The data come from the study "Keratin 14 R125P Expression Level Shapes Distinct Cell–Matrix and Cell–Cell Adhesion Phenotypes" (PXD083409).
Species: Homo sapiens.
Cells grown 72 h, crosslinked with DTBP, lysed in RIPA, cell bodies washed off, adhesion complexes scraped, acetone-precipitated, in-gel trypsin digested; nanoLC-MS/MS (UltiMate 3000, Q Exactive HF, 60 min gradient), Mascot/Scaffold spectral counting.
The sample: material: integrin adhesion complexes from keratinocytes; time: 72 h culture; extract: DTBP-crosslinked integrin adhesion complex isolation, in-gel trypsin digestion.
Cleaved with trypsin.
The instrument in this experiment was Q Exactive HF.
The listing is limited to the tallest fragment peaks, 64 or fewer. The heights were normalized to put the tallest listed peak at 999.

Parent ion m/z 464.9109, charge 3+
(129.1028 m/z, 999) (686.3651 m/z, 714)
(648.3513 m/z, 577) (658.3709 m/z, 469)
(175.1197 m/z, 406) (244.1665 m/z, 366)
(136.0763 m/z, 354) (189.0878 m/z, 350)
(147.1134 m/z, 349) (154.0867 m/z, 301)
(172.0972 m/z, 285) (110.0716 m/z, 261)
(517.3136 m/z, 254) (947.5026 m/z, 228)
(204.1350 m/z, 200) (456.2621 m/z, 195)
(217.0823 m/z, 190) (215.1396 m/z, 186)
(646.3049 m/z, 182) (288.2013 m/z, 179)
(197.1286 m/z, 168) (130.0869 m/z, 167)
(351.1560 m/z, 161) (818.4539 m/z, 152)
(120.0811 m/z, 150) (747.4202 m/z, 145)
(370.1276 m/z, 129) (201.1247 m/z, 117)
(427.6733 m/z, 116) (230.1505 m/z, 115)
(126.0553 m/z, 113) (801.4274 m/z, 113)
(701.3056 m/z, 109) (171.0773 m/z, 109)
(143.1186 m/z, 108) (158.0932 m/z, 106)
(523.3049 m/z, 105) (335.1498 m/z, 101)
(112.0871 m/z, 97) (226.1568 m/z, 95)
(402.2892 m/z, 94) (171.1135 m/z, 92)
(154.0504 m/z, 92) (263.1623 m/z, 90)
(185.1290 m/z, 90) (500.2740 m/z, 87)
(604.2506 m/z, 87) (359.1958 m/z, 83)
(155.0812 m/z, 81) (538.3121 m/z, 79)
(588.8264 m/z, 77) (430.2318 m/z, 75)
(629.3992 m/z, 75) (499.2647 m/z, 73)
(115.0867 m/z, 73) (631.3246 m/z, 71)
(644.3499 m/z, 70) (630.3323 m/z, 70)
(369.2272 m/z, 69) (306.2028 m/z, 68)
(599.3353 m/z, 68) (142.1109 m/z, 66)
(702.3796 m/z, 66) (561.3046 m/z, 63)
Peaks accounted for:
| m/z | ion |
|---|---|
| 112.0871 | R-NH3 immonium |
| 129.1028 | y1-H2O |
| 130.0869 | y1-NH3 |
| 147.1134 | y1 |
| 189.0878 | a2 |
| 217.0823 | b2 |
| 359.1958 | int(ETK) |
| 430.2318 | int(TKEA) |
| 517.3136 | y4 |
| 588.8264 | y10++ |
| 631.3246 | y5-NH3 |
| 646.3049 | b6 |
| 648.3513 | y5 |
| 747.4202 | y6 |
| 801.4274 | y7-NH3 |
| 818.4539 | y7 |
| 947.5026 | y8 |
ID: SETKEAVMDRVK
ID confidence: secure
Mods: none
Elemental formula: C57H101N17O21S
Calculated monoisotopic mass: 1391.7079 Da
Precursor error: +2.2 ppm
Intensity explained: 36%
Bond coverage: 7 of 11
Source protein: Laminin subunit alpha-3 (LAMA3, Q16787)
Organism: Homo sapiens
Measured neutral mass: 1391.711 Da
Order not fixed by the main ion series: S1-E2, T3-K4, D9-V11